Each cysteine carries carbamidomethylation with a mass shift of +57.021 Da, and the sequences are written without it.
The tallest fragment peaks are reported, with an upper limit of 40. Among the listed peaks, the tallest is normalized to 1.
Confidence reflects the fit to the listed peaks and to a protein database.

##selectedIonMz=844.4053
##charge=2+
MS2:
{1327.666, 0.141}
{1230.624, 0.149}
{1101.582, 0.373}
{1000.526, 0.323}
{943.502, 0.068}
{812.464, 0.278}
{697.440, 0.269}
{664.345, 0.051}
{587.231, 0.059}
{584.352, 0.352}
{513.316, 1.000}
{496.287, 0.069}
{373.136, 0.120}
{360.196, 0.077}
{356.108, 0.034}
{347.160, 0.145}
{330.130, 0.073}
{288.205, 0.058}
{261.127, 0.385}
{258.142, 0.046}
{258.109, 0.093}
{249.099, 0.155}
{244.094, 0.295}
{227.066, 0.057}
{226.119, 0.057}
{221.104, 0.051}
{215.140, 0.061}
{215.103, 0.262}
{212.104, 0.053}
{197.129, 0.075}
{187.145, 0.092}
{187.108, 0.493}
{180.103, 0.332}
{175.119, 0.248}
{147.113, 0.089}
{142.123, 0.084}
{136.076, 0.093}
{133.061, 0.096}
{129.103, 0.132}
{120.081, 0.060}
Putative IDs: {"DVDQETGMDLAPQLR": "99%"}
Calculated monoisotopic mass: 1686.7883 Da; Bonds covered: 12 of 14; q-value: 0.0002; Organism: Sordaria macrospora; Measured neutral mass: 1686.796 Da; Order not fixed by the main ion series: D1-V2, P12-Q13
Interpreted peaks:
m/z 175.119: y1 +R
m/z 288.205: y2 +L
m/z 513.316: y4 +PQ
m/z 584.352: y5 +A
m/z 697.440: y6 +L
m/z 812.464: y7 +D
m/z 943.502: y8 +M
m/z 1000.526: y9 +G
m/z 1101.582: y10 +T
m/z 1230.624: y11 +E
m/z 215.103: b2 +DV
m/z 330.130: b3 +D
m/z 587.231: b5 +QE
m/z 496.287: y4-NH3
m/z 187.108: a2
m/z 226.119: int(PQ)
m/z 244.094: int(DQ)
m/z 258.109: int(QE)
m/z 373.136: int(DQE)

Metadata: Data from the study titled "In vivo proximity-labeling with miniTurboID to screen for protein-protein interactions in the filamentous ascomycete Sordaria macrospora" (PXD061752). Material from Sordaria macrospora was analysed. Sample details: material: mycelium, biotin affinity-enriched proteins; medium: Biomalt maize medium. Digestion: trypsin. Measured on Q Exactive HF. Multiply charged fragments may be listed at their singly charged m/z, since the data were charge-deconvoluted.